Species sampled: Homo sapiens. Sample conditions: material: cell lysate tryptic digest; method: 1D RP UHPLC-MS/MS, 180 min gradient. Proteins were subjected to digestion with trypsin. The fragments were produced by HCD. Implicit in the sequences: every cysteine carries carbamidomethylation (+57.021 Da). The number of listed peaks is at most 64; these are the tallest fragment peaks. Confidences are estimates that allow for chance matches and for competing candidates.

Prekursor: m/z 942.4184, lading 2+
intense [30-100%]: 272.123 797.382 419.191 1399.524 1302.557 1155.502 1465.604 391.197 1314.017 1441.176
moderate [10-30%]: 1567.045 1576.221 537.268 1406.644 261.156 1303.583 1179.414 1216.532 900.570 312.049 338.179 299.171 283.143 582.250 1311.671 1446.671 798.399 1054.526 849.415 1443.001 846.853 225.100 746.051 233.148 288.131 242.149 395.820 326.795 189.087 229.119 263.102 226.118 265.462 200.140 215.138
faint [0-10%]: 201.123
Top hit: [Carbamyl]-IDFYFDENPYFENK
Conf.: almost certain, 99%
Modifications: carbamylation on the N-terminus | Calculated monoisotopic mass: 1882.8050 Da | Precursor mass error: +9.2 ppm | Backbone bonds with an ion: 7 of 13 | Residues whose order the peaks leave open: I1-D2, D6-N8, P9-Y10, F11-E12, N13-K14
Ions assigned: {"261.16": "y2+", "537.27": "y4+", "797.38": "y6+", "1155.50": "y9+", "1302.56": "y10+", "1465.60": "y11+", "272.12": "b2+", "419.19": "b3+", "582.25": "b4+", "391.20": "a3+", "263.10": "internal-DF"}